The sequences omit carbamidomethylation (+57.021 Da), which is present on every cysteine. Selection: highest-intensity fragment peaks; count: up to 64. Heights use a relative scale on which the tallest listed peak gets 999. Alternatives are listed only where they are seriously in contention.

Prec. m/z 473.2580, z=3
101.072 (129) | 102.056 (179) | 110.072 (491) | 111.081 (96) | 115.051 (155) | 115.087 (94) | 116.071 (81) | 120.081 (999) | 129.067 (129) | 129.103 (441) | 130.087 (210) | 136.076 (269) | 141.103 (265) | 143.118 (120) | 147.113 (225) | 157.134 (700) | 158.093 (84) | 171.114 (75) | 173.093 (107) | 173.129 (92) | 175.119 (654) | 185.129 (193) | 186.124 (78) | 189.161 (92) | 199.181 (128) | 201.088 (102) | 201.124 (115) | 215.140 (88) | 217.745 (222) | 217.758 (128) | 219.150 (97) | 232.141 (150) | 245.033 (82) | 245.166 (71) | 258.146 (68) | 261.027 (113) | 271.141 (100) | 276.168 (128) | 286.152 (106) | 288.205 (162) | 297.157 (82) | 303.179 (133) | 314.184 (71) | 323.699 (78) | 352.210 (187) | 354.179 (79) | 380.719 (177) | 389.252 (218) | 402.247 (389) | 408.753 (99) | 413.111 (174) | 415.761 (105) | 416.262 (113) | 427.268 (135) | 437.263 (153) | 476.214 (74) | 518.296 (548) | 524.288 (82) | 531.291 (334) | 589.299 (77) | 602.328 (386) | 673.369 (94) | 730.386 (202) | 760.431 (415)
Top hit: QGK[+114.0429]LFGAAEVQR
P(correct): 0.99
Modified residues: a diglycine remnant of ubiquitin on K3 | Calculated mass: 1416.7474 Da | Precursor error: +3.4 ppm | Bonds covered: 7 of 11 | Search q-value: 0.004 | From protein: Spectrin alpha chain, non-erythrocytic 1 (SPTAN1, Q13813) | Position in protein: 248-259 | Organism: Homo sapiens
Assigned peaks:
101.072 (129) [a1] | 102.056 (179) [imm(E)] | 110.072 (491) [?] | 111.081 (96) [?] | 115.051 (155) [?] | 115.087 (94) [?] | 116.071 (81) [?] | 120.081 (999) [imm(F)] | 129.067 (129) [?] | 129.103 (441) [?] | 130.087 (210) [?] | 136.076 (269) [?] | 141.103 (265) [?] | 143.118 (120) [?] | 147.113 (225) [?] | 157.134 (700) [?] | 158.093 (84) [a2] | 171.114 (75) [?] | 173.093 (107) [?] | 173.129 (92) [?] | 175.119 (654) [y1] | 185.129 (193) [?] | 186.124 (78) [?] | 189.161 (92) [?] | 199.181 (128) [?] | 201.088 (102) [?] | 201.124 (115) [?] | 215.140 (88) [?] | 217.745 (222) [?] | 217.758 (128) [?] | 219.150 (97) [?] | 232.141 (150) [?] | 245.033 (82) [?] | 245.166 (71) [?] | 258.146 (68) [?] | 261.027 (113) [?] | 271.141 (100) [?] | 276.168 (128) [?] | 286.152 (106) [y2-NH3] | 288.205 (162) [?] | 297.157 (82) [?] | 303.179 (133) [y2] | 314.184 (71) [?] | 323.699 (78) [?] | 352.210 (187) [?] | 354.179 (79) [?] | 380.719 (177) [?] | 389.252 (218) [?] | 402.247 (389) [y3] | 408.753 (99) [?] | 413.111 (174) [?] | 415.761 (105) [?] | 416.262 (113) [?] | 427.268 (135) [?] | 437.263 (153) [?] | 476.214 (74) [?] | 518.296 (548) [?] | 524.288 (82) [b4-NH3] | 531.291 (334) [y4] | 589.299 (77) [?] | 602.328 (386) [y5] | 673.369 (94) [y6] | 730.386 (202) [y7] | 760.431 (415) [?]

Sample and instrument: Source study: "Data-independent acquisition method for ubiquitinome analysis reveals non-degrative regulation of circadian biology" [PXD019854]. The sample was sourced from Homo sapiens. Protein cleavage by trypsin. The instrument was Q Exactive, and the fragmentation method was HCD.